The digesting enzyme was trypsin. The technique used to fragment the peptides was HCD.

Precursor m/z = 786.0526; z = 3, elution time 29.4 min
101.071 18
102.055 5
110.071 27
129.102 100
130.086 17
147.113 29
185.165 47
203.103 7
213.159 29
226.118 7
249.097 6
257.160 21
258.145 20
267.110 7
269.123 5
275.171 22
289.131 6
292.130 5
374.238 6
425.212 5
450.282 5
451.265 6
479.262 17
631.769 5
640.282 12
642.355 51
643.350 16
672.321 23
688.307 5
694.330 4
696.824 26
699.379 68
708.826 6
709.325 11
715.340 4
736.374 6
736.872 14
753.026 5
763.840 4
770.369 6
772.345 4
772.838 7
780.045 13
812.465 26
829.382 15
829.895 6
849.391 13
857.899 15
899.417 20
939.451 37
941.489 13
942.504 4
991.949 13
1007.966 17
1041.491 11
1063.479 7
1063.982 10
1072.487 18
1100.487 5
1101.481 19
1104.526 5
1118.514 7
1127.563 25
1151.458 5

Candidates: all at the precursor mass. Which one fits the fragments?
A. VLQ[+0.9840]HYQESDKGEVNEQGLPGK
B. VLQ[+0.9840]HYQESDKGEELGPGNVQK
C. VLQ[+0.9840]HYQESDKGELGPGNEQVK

The peptide is VLQ[+0.9840]HYQESDKGEELGPGNVQK (B). b and y ions matched: 12 for A, 21 for B and 14 for C.

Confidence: 98%
Annotated peaks:
101.071  imm(Q)
102.055  imm(E)
110.071  imm(H)
129.102  y1-H2O
130.086  y1-NH3
147.113  y1
185.165  a2
213.159  b2
257.160  y2-H2O
258.145  y2-NH3
267.110  Q[+0.9840]H internal
269.123  PGN internal
275.171  y2
292.130  YQ internal
374.238  y3
451.265  a4
479.262  b4
642.355  y6
672.321  y18(3+)
699.379  y7
753.026  y20(3+)
763.840  b13-H2O(2+)
770.369  b6
772.838  b13(2+)
780.045  parent-H2O(3+)
812.465  y8
829.382  b14(2+)
849.391  b15-NH3(2+)
857.899  b15(2+)
899.417  b7
939.451  y17(2+)
941.489  y9
991.949  b18(2+)
1007.966  y18(2+)
1041.491  b19(2+)
1063.479  y19-H2O(2+)
1063.982  y19-NH3(2+)
1072.487  y19(2+)
1101.481  b9
1127.563  y11